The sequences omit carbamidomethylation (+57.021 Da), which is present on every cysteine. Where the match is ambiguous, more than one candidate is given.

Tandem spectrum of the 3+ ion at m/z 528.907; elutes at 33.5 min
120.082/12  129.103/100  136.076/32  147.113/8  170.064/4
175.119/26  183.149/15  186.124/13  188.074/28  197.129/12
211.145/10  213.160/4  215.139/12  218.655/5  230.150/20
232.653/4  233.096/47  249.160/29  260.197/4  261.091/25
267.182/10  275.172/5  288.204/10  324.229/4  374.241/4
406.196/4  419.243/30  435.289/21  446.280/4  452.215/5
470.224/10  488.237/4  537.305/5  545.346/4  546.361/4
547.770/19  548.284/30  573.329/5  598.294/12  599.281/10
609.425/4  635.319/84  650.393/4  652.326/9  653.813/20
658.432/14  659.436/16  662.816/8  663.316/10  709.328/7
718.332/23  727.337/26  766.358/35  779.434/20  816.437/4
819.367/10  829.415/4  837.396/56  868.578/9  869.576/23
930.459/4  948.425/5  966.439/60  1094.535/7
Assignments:
175.119: y1
230.150: internal TK
233.096: a2
261.091: b2
288.204: y2
419.243: y3
488.237: internal EETK
547.770: y9++
548.284: y4
598.294: y10++
635.319: y5
653.813: y11-H2O++
662.816: y11++
663.316: y11++ isotope
718.332: y12-H2O++
727.337: y12++
766.358: y6
837.396: y7
948.425: y8-H2O
966.439: y8
1094.535: y9
Sequence: MEETKEAMSEMLR (near certain, 99%)
Modifications: none; Chemical formula: C63H109N17O24S3; Calculated mass: 1583.6994 Da; Backbone bonds with an ion: 12 of 12; From protein: ADP-ribosylation factor-like protein 13B (ARL13B, Q3SXY8); Position in protein: 104-116

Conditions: The sample analysed here came from Homo sapiens. Proteins were cut into peptides with trypsin. Dissociation method: HCD.